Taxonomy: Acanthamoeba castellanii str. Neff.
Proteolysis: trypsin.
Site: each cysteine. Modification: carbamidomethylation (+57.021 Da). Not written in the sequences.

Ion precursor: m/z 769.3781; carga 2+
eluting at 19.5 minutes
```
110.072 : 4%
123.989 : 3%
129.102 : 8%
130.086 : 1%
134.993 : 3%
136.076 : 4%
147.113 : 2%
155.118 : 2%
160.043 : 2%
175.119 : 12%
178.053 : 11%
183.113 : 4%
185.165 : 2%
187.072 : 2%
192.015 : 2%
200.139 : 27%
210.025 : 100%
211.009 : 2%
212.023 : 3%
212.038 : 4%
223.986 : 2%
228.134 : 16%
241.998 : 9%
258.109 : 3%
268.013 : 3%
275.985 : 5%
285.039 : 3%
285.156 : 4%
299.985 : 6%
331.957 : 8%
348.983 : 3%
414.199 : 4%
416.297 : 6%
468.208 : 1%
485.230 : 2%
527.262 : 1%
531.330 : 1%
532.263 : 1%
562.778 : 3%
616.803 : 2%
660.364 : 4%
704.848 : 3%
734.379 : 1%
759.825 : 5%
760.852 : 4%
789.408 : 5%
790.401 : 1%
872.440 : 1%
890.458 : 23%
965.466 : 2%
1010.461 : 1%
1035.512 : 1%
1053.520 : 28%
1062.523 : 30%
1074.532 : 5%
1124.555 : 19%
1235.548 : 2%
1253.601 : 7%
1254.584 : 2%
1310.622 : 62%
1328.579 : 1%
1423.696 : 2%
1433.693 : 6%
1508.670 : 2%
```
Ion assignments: y11 1310.622; y8 1053.520; a2 200.139; y7 890.458; y9 1124.555; b2 228.134; y1 175.119; y10 1253.601; y3 416.297; y6 789.408; b4 414.199; y5 660.364; immonium Y 136.076; b3 285.156; internal GEA 258.109; y9²⁺ 562.778; y12 1423.696; b11 1235.548; internal GE 187.072; b5 485.230; y8²⁺ 527.262; y4 531.330; y8-H2O 1035.512; y7-H2O 872.440; b5-NH3 468.208
Top candidate: NLGEAYTEEDLKR [very high, 99%]
Formula: C65H104N18O25
Precursor mass error: -0.2 ppm
Matched intensity: 48%
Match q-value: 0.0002
Protein match: Polyadenylate-binding protein (ACA1_234620, L8H0I0)